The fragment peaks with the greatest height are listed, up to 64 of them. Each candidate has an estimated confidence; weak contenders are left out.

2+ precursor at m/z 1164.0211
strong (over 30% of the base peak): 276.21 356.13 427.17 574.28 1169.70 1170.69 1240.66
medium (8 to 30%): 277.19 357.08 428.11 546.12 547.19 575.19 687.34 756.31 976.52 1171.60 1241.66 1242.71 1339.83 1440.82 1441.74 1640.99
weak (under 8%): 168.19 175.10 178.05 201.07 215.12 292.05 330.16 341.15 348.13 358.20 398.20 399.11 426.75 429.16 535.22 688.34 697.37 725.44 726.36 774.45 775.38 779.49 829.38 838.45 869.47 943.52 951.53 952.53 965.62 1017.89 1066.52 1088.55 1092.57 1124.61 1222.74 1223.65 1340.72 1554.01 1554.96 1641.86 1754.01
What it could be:
  C[+39.9949]DPAFLSITVAPENYMGSDTR 85%
  other 15%
PTMs: cyclised carbamidomethylation on C1 | Monoisotopic mass: 2326.0246 Da | Mass error: +1.3 ppm | Matched intensity: 80% | Bond coverage: 15 of 20 | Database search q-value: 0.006
Annotated peaks:
  175.10 y1+ +R
  276.21 y2+ +T
  535.22 y5+ +GSD
  829.38 y7+ +YM
  943.52 y8+ +N
  1169.70 y10+ +PE
  1240.66 y11+ +A
  1339.83 y12+ +V
  1440.82 y13+ +T
  1554.01 y14+ +I
  1640.99 y15+ +S
  1754.01 y16+ +L
  1092.57 y20++
  356.13 b3+ +C[+39.9949]DP
  427.17 b4+ +A
  574.28 b5+ +F
  687.34 b6+ +L
  774.45 b7+ +S
  1222.74 y11-H2O+
  1223.65 y11-NH3+
  756.31 b7-H2O+
  869.47 b8-H2O+
  399.11 a4+
  546.12 a5+
  357.08 b3+ isotope
  428.11 b4+ isotope
  575.19 b5+ isotope
  688.34 b6+ isotope
  1170.69 y10+ isotope
  1241.66 y11+ isotope
  1340.72 y12+ isotope
  1441.74 y13+ isotope
  1554.96 y14+ isotope
  1641.86 y15+ isotope

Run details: Protease used: trypsin. The technique used to fragment the peptides was HCD. Low-resolution MS/MS; allow 0.5 m/z on fragment masses.